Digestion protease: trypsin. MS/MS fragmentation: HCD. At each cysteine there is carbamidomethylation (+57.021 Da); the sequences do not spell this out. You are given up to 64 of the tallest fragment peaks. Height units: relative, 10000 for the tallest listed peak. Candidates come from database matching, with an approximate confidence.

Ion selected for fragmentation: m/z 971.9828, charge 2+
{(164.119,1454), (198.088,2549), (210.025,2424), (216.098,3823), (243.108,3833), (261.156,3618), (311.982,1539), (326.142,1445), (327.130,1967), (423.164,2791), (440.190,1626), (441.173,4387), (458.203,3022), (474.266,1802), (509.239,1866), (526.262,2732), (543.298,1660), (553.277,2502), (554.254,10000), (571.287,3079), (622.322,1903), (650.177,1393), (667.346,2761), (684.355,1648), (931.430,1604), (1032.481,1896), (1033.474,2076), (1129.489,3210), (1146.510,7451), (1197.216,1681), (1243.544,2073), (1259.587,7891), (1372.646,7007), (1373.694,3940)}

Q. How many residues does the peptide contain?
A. 17 residues.

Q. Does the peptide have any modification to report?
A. Modifications to report: none.

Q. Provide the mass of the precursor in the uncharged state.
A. The m/z less the proton mass (1.00728), all multiplied by 2, is 1941.951 Da.

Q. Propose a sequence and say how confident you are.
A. QNTNIIINTNNNDNVNK - 99%

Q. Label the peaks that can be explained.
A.
554.254 → b5-NH3
1259.587 → y11
1146.510 → y10
441.173 → b4-NH3
243.108 → b2
216.098 → NT internal
261.156 → y2
1129.489 → y10-NH3
571.287 → b5
458.203 → b4
667.346 → b6-NH3
198.088 → NT-H2O internal
553.277 → b5-H2O
327.130 → b3-NH3
1032.481 → y9
474.266 → y4
684.355 → b6
440.190 → b4-H2O
931.430 → y8
326.142 → b3-H2O

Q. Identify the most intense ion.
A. What appears at m/z 554.254 is b5-NH3, namely the first 5 residues (QNTNI), charge 1+ after loss of ammonia.

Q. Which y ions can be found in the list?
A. y2, y4, y8, y9, y10 and y11.

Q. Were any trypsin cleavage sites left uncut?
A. It has none.

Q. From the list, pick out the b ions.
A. b2, b4, b5 and b6.